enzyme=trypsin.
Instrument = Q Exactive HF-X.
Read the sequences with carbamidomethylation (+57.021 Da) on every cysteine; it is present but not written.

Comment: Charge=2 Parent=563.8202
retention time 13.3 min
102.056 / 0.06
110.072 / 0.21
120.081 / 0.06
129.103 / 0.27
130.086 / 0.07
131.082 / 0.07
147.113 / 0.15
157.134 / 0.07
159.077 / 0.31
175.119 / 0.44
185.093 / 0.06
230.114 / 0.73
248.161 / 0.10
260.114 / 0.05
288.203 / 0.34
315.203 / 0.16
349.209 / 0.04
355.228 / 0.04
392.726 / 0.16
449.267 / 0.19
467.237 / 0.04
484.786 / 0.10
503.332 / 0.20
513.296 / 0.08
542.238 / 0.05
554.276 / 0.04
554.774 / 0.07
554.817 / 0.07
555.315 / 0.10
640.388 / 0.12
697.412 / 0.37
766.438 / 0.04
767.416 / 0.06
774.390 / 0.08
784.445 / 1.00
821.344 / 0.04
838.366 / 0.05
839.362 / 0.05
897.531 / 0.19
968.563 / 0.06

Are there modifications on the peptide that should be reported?
No.

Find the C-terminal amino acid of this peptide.
That is arginine (R).

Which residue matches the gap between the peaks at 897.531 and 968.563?
The two peaks differ by 71.032; this matches alanine (A), residue mass 71.037.

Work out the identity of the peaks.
{"y(1) +R": 175.119, "y(4) +SLK": 503.332, "y(5) +H": 640.388, "y(6) +G": 697.412, "y(6)^2+": 349.209, "y(7) +S": 784.445, "y(7)^2+": 392.726, "y(8) +I": 897.531, "y(8)^2+": 449.267, "y(9) +A": 968.563, "y(9)^2+": 484.786, "y(10)^2+ +G": 513.296, "b(2) +TG": 159.077, "b(3) +A": 230.114, "y(7)-H2O": 766.438, "y(7)-NH3": 767.416, "a(2)": 131.082, "precursor-H2O^2+": 554.817, "immonium H": 110.072}

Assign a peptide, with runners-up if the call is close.
- TGAISGHSLKR: 99%